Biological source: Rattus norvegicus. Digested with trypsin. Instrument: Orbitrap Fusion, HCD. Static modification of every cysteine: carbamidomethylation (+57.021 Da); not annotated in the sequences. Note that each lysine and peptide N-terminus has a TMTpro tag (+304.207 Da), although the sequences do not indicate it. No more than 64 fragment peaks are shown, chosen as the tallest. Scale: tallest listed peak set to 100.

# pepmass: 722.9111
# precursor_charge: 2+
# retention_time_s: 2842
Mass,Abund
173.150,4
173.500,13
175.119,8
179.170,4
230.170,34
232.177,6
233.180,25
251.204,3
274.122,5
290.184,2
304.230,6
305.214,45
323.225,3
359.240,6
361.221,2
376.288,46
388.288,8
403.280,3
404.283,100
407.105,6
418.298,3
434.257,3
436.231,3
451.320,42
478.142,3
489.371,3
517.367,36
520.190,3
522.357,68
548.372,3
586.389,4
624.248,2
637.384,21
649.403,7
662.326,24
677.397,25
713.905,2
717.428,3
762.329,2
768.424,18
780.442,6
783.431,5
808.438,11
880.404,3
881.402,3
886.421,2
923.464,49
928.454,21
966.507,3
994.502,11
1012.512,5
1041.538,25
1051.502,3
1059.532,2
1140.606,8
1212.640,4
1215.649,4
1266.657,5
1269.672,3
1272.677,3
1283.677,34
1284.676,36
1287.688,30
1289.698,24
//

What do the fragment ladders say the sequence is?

Precursor record: m/z 722.9111 | charge 2+ | neutral mass 1443.808 Da.

Start at 19.018 (water plus a proton) and follow the y series from the C-terminus:
y1 451.320: +432.302 = K(+304.21)
y2 522.357: +71.037 = A
y3 637.384: +115.027 = D
y4 768.424: +131.040 = M
y5 928.454: +160.030 = C(+57.02)
y6 1041.538: +113.084 = L/I
Subtract the last y ion from the whole peptide (MH+): 403.28 = V with the terminal +304.21

Reading the b ions from the N-terminus, with a proton (1.007) as the start:
b1 404.283: +403.276 = V with the terminal +304.21
b2 517.367: +113.084 = L/I
b3 677.397: +160.030 = C(+57.02)
b4 808.438: +131.041 = M
b5 923.464: +115.026 = D
b6 994.502: +71.038 = A
MH+ - H2O - last b ion: 432.30 = K(+304.21)

VLCMDAK is the matched peptide, and its calculated mass is 1443.807 Da. Caveat: nothing in these steps tells L from I.

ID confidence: 0.99
Identified fragments: int. LC at 274.122; tag ion at 305.214; a1 at 376.288; b1 at 404.283; int. CMD at 407.105; y1 at 451.320; int. CMDA at 478.142; a2 at 489.371; b2 at 517.367; int. LCMD at 520.190; y2 at 522.357; y3 at 637.384; a3 at 649.403; b3 at 677.397; precursor-H2O²⁺ at 713.905; y4 at 768.424; a4 at 780.442; b4 at 808.438; b5 at 923.464; y5 at 928.454; a6 at 966.507; b6 at 994.502; y6 at 1041.538